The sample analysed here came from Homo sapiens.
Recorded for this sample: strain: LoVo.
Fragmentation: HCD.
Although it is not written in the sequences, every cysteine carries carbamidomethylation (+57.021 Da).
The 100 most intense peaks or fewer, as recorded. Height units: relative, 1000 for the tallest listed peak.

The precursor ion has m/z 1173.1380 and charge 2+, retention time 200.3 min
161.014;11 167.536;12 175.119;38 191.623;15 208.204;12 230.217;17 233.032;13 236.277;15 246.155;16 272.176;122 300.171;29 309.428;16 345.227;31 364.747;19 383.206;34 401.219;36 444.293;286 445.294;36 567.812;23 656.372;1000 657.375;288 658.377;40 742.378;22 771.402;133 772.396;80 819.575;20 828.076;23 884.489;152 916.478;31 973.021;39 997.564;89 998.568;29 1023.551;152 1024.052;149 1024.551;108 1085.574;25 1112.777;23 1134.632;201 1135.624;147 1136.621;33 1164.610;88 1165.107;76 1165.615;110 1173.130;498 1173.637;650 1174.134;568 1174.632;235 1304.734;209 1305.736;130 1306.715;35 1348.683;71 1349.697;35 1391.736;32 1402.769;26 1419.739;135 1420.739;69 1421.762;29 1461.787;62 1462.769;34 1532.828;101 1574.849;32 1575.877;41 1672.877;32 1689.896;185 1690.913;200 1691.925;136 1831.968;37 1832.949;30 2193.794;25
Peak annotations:
y1 175.119
y2 246.155
a2 272.176
b2 300.171
y3 345.227
b3-18 383.206
b3 401.219
y4 444.293
y4 M+1 445.294
y10^2 567.812
y6 656.372
y6 M+1 657.375
y6 M+2 658.377
y7 771.402
y8 884.489
y17^2 916.478
y18^2 973.021
y9 997.564
y9 M+1 998.568
y19^2 1023.551
y19^2 M+1 1024.052
y19^2 M+2 1024.551
y10 1134.632
p-17^2 1164.610
p-17^2 M+1 1165.107
p-17^2 M+2 1165.615
p^2 1173.130
p^2 M+1 1173.637
p^2 M+2 1174.134
p^2 M+3 1174.632
y12 1304.734
y12 M+1 1305.736
b12 1348.683
b12 M+1 1349.697
y13 1419.739
y13 M+1 1420.739
b13 1461.787
y14 1532.828
b14 1574.849
b15-17 1672.877
b15 1689.896
b15 M+1 1690.913
b15 M+2 1691.925
y17 1831.968
Best candidate: WITLGNQLDGIHLLDPDVVAR
Match confidence: very high
Calculated monoisotopic mass: 2344.2539 Da
Mass error: +3.2 ppm
Backbone bonds with an ion: 15 of 20
Order not fixed by the main ion series: W1-I2, G5-Q7, G10-I11, P16-D17